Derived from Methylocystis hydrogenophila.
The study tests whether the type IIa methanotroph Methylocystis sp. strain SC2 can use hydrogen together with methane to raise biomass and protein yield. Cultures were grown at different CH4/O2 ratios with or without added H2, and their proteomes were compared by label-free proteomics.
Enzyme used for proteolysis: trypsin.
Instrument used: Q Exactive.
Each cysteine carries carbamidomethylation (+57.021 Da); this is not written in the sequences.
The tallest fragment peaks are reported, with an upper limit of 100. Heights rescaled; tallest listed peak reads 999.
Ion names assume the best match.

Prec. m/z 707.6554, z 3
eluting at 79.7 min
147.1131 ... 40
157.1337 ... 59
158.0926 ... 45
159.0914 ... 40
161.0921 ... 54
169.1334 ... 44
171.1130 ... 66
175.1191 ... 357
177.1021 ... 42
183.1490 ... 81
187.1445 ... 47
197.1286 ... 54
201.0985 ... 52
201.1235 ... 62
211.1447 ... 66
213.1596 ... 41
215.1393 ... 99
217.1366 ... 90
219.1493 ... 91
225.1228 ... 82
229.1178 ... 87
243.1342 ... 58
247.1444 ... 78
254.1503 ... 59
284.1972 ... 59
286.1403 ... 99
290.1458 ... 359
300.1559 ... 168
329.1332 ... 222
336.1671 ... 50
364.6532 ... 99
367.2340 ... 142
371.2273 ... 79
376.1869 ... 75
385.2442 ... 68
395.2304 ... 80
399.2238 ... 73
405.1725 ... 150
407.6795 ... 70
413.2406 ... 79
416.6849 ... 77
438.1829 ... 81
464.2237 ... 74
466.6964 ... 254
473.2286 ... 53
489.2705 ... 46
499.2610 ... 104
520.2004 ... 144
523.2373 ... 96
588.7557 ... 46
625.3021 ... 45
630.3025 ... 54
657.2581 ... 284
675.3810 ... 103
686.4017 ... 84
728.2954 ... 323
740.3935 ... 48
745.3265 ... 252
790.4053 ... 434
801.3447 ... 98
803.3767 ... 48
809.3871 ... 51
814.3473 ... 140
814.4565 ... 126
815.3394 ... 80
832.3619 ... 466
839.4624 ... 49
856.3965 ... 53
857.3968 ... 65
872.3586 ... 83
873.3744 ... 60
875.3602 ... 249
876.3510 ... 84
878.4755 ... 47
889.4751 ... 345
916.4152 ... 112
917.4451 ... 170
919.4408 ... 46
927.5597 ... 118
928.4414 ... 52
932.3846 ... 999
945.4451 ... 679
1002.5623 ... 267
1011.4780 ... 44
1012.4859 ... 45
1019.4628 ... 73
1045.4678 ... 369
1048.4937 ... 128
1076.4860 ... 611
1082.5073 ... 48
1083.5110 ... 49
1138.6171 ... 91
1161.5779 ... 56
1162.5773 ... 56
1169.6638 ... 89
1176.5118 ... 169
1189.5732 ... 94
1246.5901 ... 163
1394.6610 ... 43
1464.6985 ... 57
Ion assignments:
158.0926  y1-NH3+
171.1130  int(IG)
175.1191  y1+
201.1235  int(SL)
229.1178  int(DL)
290.1458  y2+
329.1332  y5++
364.6532  y6++
405.1725  y3+
407.6795  b7-H2O++
416.6849  b7++
438.1829  y7++
464.2237  b8-H2O++
466.6964  y8++
473.2286  b8++
499.2610  b4+
520.2004  y4+
523.2373  y9++
588.7557  y10++
630.3025  b5+
657.2581  y5+
728.2954  y6+
745.3265  b6+
814.3473  b7-H2O+
815.3394  b7-NH3+
832.3619  b7+
875.3602  y7+
916.4152  b16++
917.4451  a8+
932.3846  y8+
945.4451  b8+
1045.4678  y9+
1048.4937  a9+
1076.4860  b9+
1161.5779  a10+
1162.5773  a10+ isotope
1176.5118  y10+
1189.5732  b10+
1246.5901  b11+
1464.6985  b13+
Rank 1: RDLNMDSLMIGFAHDDDR (confidence 99%)
Modifications: none
Molecular formula: C87H137N27O31S2
Calculated monoisotopic mass: 2119.9415 Da
Error: +1.3 ppm
Cleavages seen: 14 of 17
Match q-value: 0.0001